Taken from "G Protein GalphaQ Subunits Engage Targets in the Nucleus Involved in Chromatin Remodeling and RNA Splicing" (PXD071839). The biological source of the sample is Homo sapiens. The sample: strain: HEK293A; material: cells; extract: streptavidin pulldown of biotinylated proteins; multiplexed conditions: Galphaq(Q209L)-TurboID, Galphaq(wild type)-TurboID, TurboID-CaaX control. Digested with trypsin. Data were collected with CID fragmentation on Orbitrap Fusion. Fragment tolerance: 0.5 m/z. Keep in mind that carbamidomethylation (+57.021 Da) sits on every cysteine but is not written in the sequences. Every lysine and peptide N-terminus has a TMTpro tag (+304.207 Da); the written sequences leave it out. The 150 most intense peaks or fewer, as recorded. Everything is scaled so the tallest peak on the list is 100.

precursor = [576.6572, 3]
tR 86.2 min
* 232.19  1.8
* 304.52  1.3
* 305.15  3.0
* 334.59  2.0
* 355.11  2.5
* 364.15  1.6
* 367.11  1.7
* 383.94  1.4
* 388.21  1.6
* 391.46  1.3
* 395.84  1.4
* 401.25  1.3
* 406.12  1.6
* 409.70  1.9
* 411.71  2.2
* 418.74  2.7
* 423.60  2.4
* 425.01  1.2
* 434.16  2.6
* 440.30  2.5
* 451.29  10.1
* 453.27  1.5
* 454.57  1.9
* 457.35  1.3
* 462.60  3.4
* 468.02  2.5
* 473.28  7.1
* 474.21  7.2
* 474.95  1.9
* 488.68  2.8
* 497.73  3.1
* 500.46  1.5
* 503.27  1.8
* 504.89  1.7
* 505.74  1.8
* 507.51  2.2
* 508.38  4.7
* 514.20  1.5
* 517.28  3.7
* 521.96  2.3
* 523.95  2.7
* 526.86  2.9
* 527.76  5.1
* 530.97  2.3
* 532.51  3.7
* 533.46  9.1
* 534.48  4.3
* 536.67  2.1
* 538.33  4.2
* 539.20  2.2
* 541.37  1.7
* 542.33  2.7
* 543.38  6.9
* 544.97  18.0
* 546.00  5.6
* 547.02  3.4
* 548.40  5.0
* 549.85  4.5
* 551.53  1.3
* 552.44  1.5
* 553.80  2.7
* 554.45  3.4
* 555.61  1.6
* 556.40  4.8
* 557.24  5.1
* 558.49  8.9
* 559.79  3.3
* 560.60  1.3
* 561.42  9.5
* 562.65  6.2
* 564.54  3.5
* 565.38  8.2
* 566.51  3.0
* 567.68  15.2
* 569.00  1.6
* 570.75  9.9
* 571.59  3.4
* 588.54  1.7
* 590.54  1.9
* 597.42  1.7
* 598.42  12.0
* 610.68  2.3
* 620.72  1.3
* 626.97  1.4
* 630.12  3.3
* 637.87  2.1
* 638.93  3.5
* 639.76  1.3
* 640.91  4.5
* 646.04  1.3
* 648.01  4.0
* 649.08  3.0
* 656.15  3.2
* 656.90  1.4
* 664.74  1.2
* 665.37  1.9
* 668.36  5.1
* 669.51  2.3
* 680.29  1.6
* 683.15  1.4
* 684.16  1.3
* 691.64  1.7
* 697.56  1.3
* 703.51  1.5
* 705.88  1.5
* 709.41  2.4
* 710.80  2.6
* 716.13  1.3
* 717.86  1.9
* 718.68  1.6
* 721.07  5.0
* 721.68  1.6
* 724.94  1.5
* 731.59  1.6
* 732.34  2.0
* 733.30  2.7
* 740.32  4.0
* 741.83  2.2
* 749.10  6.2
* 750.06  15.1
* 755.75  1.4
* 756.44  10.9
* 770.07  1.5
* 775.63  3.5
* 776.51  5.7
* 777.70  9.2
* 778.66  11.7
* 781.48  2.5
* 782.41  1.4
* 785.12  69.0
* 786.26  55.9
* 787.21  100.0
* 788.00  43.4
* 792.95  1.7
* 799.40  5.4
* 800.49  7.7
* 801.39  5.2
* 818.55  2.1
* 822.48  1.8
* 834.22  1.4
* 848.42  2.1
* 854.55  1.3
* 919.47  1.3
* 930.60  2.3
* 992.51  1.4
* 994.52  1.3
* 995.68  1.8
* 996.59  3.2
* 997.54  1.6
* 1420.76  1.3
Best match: LDREEICGK
How sure: 75%
Not ruled out: IDREEICGK [15%]
I/L variants: identical fragment masses.
Neutral mass: 1726.950 Da
Peaks accounted for for the leading candidate:
- 451.29: y1
- 508.38: y2
- 530.97: b6^2
- 533.46: b2
- 534.48: b2 isotope
- 570.75: p-H2O^3
- 598.42: y7^2
- 668.36: y3
- 669.51: y3 isotope
- 781.48: y4
- 782.41: y4 isotope
- 818.55: b4